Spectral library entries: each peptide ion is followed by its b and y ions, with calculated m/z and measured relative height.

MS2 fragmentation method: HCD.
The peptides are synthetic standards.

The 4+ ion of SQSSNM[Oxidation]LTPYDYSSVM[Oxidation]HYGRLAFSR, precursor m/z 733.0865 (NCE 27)
175.119=4 (y1)
216.098=38 (b2)
262.151=6 (y2)
303.130=4 (b3)
480.579=3 (y12^3)
553.796=3 (y9^2)
563.944=5 (y14^3)
602.286=4 (y15^3)
627.314=8 (y10^2)
651.240=10 (b6)
676.848=5 (y11^2)
688.991=66 (y17^3)
720.364=15 (y12^2)
722.674=23 (y18^3)
763.880=27 (y13^2)
845.412=18 (y14^2)
847.395=9 (y21^3)
865.372=8 (b8)
902.925=31 (y15^2)
905.416=17 (y23^3)
984.457=13 (y16^2)
1032.983=100 (y17^2)
1083.507=18 (y18^2)
1140.049=7 (y19^2)

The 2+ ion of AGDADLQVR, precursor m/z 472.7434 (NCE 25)
129.066=31 (b2)
175.119=17 (y1)
244.093=70 (b3)
258.169=1 (y4^2)
274.187=21 (y2)
315.130=20 (b4)
315.682=1 (y5^2)
351.201=6 (y6^2)
402.246=44 (y3)
408.714=11 (y7^2)
430.157=16 (b5)
437.225=9 (y8^2)
515.330=55 (y4)
543.241=7 (b6)
630.357=100 (y5)
671.299=3 (b7)
701.394=52 (y6)
770.368=3 (b8)
816.421=39 (y7)
873.442=25 (y8)

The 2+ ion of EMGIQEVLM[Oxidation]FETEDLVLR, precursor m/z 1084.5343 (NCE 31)
175.119=30 (y1)
261.090=8 (b2)
288.203=28 (y2)
318.112=30 (b3)
387.271=18 (y3)
431.196=10 (b4)
500.355=50 (y4)
559.254=9 (b5)
615.382=25 (y5)
688.297=17 (b6)
744.425=16 (y6)
787.365=14 (b7)
845.473=47 (y7)
900.450=3 (b8)
974.515=56 (y8)
1047.485=3 (b9)
1121.584=100 (y9)
1268.619=42 (y10)
1381.703=50 (y11)
1480.772=18 (y12)
1609.814=13 (y13)